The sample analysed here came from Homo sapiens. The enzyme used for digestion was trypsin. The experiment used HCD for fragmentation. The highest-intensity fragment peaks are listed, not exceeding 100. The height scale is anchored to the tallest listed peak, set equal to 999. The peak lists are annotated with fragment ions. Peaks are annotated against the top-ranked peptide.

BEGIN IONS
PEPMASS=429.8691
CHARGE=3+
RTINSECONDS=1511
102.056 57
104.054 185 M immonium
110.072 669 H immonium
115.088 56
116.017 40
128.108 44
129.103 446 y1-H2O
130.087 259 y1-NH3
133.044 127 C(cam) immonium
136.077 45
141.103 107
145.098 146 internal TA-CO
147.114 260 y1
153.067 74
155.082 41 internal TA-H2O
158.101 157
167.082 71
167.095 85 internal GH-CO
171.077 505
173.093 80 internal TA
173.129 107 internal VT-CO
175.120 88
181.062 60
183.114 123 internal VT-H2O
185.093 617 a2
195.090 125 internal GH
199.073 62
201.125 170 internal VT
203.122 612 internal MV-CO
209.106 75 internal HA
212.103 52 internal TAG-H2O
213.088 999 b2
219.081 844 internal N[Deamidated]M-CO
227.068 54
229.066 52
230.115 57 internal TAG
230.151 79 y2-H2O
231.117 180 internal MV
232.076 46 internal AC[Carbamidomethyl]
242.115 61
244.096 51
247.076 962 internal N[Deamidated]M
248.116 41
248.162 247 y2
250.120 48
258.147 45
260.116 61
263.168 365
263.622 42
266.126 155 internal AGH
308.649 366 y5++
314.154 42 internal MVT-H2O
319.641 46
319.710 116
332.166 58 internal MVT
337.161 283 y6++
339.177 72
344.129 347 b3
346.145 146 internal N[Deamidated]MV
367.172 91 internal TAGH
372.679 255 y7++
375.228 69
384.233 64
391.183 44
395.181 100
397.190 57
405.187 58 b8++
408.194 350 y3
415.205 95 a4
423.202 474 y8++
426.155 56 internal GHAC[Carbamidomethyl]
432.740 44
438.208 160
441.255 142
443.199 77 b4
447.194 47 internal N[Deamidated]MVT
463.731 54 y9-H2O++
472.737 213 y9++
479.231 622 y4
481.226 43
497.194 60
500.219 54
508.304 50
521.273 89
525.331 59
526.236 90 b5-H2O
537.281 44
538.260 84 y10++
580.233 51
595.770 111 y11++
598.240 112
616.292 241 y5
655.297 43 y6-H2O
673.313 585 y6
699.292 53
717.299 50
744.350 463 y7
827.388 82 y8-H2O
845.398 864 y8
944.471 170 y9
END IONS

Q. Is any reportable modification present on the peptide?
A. Yes. Modification list: deamidation on N2 and carbamidomethylation on C10.

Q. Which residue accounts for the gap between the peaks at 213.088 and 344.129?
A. The spacing comes out at 131.041. That corresponds to methionine (M), residue mass 131.040.

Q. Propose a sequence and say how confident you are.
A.
  PN[Deamidated]MVTAGHAC[Carbamidomethyl]TK (prob. 0.99)

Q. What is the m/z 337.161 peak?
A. Ion: y6++. m/z: 337.161. Corresponds to the last 6 residues (GHACTK), charge 2+.

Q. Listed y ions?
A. y1, y2, y3, y4, y5, y6, y7, y8, y9, y10 and y11.

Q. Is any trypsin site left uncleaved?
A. No missed sites.